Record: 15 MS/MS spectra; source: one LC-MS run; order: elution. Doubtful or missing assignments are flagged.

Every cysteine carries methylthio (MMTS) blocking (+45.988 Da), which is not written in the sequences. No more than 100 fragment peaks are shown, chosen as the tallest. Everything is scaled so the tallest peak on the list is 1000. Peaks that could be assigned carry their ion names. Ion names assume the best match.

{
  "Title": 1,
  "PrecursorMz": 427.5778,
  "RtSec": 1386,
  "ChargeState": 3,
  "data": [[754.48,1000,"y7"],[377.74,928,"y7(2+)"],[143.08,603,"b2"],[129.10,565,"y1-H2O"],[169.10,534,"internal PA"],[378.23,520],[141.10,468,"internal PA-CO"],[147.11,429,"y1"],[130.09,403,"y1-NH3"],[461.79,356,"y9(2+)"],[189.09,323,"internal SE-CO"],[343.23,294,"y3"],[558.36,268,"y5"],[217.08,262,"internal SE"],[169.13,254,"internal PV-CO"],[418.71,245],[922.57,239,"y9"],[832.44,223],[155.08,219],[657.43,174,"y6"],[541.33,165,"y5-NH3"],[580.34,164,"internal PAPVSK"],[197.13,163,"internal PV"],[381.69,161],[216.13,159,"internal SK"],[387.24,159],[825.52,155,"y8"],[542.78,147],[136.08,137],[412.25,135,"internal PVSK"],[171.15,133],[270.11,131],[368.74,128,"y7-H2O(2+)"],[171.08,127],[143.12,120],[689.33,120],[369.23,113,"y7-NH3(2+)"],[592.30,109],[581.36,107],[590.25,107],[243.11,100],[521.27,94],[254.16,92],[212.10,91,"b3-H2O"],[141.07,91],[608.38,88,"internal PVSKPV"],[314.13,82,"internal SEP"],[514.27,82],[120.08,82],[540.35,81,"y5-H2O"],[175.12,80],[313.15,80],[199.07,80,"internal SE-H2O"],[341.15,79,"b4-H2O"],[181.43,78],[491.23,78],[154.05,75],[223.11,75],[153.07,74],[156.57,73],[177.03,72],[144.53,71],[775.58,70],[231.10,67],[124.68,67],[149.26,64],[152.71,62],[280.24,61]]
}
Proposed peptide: AASEPAPVSKPVK
Confidence: very strong
Runners-up: n/a
Mods: none; Termini: one end was not made by the enzyme

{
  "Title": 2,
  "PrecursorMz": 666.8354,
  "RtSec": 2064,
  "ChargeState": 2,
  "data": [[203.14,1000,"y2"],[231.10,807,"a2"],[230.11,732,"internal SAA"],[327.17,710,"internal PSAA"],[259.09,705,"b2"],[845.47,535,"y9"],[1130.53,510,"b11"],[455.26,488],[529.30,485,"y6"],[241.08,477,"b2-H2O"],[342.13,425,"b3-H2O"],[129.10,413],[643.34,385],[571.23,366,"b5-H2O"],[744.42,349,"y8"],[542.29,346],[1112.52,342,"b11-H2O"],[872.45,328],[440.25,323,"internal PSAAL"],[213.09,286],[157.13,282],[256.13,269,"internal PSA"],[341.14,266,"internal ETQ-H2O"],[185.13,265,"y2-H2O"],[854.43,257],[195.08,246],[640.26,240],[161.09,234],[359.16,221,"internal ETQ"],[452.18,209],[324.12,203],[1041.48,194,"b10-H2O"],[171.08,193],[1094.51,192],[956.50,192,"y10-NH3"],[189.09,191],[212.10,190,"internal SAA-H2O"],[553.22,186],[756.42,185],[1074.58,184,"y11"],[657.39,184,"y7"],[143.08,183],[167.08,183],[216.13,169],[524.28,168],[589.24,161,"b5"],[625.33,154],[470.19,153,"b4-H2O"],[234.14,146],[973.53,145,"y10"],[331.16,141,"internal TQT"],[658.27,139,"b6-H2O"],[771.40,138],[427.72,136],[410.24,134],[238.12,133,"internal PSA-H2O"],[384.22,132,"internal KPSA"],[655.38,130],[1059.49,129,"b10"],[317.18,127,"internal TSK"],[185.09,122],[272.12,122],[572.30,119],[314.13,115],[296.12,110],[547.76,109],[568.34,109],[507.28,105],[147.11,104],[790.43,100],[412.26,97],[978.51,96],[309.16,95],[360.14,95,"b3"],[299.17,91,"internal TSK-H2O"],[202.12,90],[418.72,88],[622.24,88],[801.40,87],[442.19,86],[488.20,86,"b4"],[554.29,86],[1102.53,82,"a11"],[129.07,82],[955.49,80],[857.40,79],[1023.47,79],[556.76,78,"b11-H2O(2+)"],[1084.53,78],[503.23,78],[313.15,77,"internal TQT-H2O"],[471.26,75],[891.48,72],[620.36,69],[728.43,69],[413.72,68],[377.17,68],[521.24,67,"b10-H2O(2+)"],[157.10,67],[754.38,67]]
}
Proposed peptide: EETQTSKPSAALA
Confidence: very strong
Runners-up: n/a
Mods: none; Termini: one end was not made by the enzyme

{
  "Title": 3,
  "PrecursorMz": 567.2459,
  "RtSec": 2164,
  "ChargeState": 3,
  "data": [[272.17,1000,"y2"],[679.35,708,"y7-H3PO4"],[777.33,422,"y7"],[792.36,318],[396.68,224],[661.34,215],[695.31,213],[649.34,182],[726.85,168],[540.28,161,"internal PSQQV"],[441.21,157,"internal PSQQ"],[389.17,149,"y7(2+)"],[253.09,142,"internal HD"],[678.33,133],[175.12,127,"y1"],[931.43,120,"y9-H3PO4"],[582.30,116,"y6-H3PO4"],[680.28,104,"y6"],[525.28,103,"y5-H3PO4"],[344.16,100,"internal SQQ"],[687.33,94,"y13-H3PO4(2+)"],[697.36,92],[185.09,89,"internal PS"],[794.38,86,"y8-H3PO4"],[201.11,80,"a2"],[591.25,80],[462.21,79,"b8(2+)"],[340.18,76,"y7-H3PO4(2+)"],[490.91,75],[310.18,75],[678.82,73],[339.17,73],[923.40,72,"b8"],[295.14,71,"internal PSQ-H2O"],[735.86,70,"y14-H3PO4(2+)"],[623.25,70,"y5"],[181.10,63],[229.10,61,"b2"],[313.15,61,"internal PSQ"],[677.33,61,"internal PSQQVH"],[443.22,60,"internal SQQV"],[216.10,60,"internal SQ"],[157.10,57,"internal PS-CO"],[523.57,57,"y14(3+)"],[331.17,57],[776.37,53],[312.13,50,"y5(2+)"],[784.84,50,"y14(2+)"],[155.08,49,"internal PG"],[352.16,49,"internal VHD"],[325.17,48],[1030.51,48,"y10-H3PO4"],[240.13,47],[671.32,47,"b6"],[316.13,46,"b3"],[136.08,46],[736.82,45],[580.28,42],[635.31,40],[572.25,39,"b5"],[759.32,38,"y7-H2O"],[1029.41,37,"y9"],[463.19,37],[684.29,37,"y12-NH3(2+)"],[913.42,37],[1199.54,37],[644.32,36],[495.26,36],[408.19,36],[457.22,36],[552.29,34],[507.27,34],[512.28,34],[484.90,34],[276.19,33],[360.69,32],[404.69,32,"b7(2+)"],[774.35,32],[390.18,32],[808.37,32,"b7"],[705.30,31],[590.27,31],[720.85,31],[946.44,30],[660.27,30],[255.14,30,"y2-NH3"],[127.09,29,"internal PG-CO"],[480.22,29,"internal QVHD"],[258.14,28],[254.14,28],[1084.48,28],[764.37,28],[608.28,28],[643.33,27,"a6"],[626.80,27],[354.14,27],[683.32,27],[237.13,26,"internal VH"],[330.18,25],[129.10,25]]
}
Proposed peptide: MPSQQVHDPGPSS[Phospho]PR
Confidence: strong
Runners-up: MPSQQVHDPGPS[Phospho]SPR (very weak)
These differ only in where the modification sits.
Mods: phosphorylation on S13

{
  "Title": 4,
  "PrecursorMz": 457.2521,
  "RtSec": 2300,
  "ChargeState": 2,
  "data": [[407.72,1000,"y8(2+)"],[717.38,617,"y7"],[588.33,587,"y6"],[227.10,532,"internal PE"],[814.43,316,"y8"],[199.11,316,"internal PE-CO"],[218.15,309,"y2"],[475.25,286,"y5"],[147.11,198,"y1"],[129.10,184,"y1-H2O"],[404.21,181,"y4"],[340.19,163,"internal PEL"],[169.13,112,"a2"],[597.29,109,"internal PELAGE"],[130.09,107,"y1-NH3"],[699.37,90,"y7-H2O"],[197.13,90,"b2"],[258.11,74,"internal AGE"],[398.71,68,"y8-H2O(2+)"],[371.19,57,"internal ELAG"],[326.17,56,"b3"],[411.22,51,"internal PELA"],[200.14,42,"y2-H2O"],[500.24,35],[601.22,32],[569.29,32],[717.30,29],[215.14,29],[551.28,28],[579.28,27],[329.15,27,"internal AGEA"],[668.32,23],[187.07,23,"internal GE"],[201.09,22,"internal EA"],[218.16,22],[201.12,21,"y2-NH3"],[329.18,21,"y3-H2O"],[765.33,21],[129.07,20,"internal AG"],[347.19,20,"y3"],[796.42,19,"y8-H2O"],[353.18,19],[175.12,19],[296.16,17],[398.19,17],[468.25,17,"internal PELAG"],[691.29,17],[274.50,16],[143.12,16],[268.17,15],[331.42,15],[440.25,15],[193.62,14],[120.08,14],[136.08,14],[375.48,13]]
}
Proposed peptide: VPELAGEAK
Confidence: weak
Runners-up: VPEIAGEAK (weak)
I/L variants: identical fragment masses.

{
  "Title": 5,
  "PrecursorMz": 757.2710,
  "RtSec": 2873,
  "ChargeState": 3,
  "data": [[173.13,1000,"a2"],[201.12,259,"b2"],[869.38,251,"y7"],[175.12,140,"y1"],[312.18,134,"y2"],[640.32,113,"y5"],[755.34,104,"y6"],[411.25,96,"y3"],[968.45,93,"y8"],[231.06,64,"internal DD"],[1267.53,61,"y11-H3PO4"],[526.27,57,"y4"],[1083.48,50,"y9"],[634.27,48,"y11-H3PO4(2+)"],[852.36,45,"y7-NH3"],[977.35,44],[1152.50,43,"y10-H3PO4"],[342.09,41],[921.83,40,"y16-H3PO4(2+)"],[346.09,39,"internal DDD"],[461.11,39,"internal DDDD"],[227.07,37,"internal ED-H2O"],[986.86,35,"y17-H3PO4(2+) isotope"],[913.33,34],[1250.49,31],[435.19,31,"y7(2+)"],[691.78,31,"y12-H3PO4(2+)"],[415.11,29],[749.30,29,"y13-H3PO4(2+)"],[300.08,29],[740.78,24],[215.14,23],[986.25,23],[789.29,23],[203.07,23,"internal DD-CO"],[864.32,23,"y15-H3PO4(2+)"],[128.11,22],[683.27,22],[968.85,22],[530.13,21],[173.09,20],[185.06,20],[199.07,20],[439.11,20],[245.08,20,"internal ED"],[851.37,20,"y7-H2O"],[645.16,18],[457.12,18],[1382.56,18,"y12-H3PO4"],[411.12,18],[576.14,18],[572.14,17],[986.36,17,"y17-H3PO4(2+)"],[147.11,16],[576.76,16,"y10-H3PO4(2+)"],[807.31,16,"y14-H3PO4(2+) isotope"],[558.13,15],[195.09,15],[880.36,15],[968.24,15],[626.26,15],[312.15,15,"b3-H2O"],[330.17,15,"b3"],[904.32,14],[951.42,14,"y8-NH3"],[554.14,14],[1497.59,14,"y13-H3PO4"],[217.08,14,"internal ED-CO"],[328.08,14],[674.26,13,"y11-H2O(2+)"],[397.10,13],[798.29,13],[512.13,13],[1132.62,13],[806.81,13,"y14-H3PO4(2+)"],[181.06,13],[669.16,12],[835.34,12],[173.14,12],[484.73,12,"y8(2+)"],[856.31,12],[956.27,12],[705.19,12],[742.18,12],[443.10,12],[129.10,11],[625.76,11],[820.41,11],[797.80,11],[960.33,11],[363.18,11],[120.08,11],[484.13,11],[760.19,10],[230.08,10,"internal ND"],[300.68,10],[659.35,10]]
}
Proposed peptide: SLEDDDDDDS[Phospho]DVNDNDVHR
Confidence: very strong
Runners-up: n/a
Mods: phosphorylation on S10

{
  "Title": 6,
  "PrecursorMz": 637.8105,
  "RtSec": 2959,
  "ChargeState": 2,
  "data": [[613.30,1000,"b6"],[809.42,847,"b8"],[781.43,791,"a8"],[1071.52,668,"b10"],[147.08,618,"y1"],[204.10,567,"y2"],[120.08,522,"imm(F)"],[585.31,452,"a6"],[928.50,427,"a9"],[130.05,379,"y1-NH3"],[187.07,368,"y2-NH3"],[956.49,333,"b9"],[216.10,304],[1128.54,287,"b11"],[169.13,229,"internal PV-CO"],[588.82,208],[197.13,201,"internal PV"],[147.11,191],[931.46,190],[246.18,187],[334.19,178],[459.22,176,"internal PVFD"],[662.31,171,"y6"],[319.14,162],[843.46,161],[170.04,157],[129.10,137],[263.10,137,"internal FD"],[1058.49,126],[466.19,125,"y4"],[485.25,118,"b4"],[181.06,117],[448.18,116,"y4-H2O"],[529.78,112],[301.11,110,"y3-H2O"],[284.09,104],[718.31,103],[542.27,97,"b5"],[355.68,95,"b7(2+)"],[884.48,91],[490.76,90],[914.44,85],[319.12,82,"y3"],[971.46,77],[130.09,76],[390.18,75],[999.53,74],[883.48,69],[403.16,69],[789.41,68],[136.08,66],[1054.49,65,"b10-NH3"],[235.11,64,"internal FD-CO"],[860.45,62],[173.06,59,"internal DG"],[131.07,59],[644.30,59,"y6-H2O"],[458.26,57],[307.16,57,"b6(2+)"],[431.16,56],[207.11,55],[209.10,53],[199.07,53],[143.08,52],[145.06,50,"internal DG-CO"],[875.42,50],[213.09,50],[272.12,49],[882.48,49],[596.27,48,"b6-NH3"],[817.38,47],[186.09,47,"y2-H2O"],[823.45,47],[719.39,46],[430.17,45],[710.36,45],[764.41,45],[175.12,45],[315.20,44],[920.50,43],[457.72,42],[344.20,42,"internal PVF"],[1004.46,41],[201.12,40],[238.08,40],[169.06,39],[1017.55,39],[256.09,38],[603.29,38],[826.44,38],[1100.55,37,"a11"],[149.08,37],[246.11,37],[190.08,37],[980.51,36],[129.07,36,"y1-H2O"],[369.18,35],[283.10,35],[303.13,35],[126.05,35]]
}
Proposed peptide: RQAEGAPVFDGQ
Confidence: very strong
Runners-up: n/a
Mods: none; Termini: one end was not made by the enzyme

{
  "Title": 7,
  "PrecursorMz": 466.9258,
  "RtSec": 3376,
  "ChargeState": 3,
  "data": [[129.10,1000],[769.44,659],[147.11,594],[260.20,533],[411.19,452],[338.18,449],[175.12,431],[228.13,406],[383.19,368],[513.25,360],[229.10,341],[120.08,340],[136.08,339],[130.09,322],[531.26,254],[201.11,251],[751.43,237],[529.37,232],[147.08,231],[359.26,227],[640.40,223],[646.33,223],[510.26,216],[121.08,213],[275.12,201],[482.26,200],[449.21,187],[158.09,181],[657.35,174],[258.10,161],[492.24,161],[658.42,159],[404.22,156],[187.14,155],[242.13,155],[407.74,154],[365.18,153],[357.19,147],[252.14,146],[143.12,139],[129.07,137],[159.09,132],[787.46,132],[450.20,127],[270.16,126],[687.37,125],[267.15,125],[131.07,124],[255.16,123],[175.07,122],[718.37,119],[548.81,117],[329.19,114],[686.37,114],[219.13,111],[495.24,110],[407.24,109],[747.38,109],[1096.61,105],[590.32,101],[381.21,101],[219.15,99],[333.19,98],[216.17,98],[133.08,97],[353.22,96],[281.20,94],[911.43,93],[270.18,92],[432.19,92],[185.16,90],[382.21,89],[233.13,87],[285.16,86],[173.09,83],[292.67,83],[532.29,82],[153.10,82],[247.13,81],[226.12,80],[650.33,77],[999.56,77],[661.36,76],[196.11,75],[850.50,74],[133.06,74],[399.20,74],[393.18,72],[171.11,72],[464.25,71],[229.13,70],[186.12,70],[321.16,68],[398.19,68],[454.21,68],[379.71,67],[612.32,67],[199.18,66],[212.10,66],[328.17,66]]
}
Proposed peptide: no reliable match

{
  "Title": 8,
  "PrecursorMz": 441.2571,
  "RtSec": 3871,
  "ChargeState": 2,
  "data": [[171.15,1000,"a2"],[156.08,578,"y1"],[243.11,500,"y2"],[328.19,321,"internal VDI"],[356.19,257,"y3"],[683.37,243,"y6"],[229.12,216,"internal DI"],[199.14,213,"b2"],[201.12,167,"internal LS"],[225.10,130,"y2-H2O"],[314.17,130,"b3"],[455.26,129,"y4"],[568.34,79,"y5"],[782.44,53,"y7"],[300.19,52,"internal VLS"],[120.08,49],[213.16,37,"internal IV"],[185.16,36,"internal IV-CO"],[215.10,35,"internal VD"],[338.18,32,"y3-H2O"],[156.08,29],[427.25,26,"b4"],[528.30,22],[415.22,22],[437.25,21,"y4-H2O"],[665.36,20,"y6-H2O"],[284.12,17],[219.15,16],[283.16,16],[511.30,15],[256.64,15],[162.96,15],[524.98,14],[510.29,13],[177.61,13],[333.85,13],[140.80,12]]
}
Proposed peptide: VVDIVLSH
Confidence: very strong
Runners-up: n/a
Mods: none; Termini: one end was not made by the enzyme

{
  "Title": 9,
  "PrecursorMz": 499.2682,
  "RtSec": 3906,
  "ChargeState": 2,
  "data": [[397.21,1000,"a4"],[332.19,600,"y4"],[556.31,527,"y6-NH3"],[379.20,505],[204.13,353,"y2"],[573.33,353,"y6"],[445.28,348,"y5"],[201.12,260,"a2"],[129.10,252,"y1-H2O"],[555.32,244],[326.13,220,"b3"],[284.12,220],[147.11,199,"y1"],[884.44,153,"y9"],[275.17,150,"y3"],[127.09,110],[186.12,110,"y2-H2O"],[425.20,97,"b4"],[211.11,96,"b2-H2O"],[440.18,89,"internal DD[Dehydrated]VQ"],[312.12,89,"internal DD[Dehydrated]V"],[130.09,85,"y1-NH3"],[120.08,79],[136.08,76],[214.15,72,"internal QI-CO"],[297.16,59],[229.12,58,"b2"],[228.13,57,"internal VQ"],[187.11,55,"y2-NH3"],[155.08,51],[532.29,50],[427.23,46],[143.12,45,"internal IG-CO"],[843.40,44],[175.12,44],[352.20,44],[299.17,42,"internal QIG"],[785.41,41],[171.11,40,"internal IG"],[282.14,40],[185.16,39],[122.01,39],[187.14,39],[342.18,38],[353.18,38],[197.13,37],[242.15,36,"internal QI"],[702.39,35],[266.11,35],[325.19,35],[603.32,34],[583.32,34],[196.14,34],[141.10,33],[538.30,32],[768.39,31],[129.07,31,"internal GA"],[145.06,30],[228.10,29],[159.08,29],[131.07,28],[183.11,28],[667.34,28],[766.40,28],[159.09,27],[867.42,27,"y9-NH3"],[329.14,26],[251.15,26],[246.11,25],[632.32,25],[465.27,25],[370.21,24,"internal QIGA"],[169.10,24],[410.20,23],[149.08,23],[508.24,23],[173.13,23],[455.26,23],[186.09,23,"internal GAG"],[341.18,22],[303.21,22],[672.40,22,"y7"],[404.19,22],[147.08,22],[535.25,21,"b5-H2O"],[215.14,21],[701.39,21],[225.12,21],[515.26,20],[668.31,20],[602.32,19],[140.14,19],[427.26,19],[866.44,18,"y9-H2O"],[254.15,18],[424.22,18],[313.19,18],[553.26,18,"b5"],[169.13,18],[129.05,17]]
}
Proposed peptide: LDD[Dehydrated]VQIGAGK
Confidence: weak
Runners-up: LD[Dehydrated]DVQIGAGK (very weak)
These differ only in where the modification sits.

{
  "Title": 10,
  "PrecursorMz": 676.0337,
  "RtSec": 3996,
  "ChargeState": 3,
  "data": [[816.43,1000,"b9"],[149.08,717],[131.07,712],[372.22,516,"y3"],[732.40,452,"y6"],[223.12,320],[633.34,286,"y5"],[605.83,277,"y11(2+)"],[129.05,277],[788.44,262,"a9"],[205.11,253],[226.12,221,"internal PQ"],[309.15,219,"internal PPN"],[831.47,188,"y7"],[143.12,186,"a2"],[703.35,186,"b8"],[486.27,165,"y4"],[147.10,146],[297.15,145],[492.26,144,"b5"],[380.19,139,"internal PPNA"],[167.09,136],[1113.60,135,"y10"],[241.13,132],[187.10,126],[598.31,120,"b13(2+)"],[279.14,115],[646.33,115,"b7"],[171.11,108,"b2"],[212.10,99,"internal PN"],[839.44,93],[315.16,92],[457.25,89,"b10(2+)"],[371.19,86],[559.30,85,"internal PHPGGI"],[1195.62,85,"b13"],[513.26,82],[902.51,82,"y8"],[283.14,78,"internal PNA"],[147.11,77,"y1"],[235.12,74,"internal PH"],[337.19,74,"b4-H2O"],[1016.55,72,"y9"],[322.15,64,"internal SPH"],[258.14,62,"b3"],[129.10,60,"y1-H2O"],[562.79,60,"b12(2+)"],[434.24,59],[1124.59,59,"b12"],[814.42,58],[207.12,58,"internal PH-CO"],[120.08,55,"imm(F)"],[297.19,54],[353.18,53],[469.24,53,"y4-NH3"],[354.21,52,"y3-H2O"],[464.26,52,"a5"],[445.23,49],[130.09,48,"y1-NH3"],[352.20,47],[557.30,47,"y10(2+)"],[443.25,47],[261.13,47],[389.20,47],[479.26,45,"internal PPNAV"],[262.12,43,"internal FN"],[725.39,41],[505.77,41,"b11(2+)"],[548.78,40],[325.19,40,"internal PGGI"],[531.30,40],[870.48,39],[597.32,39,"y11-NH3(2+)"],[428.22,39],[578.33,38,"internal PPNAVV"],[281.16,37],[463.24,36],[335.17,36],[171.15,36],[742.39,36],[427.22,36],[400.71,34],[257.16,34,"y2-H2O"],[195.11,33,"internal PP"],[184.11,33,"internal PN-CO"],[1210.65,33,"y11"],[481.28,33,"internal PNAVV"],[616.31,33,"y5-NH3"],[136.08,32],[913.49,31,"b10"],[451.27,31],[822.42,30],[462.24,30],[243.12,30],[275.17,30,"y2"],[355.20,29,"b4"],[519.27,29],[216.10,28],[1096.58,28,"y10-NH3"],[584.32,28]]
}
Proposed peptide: AVSPHPGGIPPNAVVFNPQK
Confidence: very strong
Runners-up: n/a
Mods: none; Termini: one end was not made by the enzyme

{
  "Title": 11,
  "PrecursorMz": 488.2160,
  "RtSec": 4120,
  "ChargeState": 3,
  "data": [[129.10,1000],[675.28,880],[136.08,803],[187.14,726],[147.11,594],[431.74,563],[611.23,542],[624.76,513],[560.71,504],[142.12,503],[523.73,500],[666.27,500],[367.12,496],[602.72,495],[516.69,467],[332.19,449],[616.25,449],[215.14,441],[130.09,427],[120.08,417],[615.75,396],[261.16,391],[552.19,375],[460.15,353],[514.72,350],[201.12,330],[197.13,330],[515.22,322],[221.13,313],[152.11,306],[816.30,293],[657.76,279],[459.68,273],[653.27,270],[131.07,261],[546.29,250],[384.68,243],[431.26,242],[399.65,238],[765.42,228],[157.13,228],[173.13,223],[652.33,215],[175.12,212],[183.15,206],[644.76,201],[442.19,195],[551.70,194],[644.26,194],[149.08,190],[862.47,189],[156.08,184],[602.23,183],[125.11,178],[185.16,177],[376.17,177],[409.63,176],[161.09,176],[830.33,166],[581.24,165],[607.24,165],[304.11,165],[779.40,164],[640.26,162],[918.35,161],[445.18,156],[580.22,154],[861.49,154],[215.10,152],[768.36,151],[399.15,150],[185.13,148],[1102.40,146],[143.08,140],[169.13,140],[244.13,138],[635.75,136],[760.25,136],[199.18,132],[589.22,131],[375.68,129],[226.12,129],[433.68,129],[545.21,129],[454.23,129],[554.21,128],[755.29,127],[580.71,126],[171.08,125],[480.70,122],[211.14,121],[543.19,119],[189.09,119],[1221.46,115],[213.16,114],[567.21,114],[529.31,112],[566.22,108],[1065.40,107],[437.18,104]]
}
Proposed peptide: unknown

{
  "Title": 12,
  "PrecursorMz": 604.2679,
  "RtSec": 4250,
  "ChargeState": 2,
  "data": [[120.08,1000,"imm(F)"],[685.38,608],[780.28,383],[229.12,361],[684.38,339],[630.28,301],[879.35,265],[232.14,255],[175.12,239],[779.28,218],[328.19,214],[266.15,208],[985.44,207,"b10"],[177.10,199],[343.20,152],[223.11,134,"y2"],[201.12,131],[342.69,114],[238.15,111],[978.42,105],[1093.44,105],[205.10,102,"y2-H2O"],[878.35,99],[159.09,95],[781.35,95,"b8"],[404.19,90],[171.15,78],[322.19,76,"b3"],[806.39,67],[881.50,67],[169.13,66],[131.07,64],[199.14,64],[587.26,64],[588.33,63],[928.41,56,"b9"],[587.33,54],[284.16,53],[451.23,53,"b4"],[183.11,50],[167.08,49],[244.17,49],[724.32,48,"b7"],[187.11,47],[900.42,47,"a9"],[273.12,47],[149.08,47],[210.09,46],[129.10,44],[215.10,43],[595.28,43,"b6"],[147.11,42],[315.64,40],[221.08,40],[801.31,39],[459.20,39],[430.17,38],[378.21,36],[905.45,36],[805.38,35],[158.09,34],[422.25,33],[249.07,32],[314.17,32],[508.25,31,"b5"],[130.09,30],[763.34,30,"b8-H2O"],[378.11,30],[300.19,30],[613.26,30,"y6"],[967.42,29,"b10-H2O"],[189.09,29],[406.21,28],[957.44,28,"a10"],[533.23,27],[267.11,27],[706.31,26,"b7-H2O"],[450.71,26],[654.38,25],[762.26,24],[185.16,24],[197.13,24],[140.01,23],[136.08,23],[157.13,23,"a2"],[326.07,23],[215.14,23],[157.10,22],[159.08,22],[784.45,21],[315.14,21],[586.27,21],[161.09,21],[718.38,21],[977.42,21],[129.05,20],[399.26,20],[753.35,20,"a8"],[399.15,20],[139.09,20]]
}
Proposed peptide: AIHEGSEGFGFG
Confidence: strong
Runners-up: n/a
Mods: none; Termini: one end was not made by the enzyme

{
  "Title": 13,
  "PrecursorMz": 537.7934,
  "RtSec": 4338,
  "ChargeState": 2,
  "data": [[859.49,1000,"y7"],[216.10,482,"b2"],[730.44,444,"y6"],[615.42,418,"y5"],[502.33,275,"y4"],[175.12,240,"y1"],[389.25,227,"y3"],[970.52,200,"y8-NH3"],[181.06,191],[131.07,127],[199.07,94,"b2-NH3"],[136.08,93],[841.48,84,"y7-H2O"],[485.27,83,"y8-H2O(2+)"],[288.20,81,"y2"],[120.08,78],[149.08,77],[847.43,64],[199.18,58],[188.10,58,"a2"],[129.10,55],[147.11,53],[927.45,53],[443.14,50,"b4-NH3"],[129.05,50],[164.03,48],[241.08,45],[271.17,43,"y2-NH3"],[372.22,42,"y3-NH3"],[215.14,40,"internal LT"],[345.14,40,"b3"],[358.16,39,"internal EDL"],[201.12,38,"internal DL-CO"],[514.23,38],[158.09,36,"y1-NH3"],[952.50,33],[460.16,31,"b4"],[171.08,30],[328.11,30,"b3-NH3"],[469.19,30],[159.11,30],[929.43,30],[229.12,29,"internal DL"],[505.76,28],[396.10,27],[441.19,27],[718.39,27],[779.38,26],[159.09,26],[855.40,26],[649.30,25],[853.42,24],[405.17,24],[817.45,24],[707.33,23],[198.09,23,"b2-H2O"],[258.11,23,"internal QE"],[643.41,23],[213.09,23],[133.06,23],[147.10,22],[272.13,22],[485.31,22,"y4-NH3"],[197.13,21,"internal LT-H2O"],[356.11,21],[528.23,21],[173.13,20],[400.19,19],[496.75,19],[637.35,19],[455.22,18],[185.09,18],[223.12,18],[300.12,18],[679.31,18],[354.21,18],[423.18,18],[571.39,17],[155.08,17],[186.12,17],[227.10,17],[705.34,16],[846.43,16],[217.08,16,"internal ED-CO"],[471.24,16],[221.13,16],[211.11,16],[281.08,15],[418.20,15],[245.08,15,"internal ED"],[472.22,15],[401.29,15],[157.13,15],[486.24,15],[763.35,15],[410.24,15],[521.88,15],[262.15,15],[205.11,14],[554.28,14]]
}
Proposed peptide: SQEDLLTLR
Confidence: very strong
Runners-up: n/a
Mods: none; Termini: one end was not made by the enzyme

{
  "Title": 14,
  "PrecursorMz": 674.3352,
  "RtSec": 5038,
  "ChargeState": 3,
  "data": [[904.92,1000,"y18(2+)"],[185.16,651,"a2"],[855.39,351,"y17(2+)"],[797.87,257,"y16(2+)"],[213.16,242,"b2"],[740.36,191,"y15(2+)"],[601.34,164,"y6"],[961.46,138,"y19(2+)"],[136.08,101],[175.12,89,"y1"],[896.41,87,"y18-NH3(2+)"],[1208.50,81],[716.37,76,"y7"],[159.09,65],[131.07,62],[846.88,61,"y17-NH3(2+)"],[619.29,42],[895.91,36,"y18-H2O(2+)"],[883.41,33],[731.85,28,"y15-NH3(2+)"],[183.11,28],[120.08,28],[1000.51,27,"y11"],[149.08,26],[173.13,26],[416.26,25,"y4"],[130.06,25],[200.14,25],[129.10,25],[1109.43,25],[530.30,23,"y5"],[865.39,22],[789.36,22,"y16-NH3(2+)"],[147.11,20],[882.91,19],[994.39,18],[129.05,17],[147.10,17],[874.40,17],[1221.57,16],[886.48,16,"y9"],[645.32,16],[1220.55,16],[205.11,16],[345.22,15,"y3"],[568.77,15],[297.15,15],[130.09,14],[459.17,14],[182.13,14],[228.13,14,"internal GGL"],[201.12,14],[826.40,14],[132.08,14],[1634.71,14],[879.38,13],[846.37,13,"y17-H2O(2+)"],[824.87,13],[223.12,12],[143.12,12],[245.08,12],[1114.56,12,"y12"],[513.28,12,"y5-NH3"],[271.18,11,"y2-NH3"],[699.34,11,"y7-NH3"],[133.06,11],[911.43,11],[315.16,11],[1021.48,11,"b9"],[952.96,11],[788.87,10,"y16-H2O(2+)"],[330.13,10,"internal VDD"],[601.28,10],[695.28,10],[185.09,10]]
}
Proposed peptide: VIVDDEITNGGGLDANAGLR + a sodium ion in place of a proton (+21.982 Da) (site open)
Confidence: strong
Runners-up: n/a

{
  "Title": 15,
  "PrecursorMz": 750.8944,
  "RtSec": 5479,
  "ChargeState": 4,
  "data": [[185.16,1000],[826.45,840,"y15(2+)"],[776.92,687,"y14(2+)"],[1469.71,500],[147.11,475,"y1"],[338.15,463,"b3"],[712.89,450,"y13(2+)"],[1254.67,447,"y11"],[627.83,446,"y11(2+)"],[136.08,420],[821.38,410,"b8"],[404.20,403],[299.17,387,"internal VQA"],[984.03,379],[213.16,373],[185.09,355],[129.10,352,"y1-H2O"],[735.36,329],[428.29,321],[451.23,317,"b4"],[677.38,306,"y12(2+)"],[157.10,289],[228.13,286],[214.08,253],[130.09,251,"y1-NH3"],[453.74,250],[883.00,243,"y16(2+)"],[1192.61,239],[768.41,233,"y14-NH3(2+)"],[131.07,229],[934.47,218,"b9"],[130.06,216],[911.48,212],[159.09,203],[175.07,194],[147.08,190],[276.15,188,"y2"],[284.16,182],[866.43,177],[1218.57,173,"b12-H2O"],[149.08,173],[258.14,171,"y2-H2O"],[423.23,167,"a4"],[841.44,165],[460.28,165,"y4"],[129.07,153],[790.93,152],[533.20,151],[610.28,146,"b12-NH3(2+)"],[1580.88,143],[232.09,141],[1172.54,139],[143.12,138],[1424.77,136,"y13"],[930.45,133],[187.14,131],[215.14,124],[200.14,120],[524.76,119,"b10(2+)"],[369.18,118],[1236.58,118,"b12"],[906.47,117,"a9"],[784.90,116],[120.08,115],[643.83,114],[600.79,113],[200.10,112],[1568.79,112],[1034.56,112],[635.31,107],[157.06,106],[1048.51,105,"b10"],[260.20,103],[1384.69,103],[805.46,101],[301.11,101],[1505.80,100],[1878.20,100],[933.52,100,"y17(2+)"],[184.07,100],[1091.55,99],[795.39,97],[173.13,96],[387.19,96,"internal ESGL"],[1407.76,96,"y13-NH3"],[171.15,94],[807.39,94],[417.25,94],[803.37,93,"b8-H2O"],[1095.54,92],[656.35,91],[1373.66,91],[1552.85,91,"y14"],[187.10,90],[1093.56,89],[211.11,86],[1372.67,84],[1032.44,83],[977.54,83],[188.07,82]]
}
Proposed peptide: AEHLPESGLNSTIVQAVPERPISDALEK
Confidence: very strong
Runners-up: n/a
Mods: none; Termini: one end was not made by the enzyme

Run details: The biological material was derived from Marchantia polymorpha. Cleaved with trypsin. Run on Orbitrap Exploris 480, fragmented with HCD.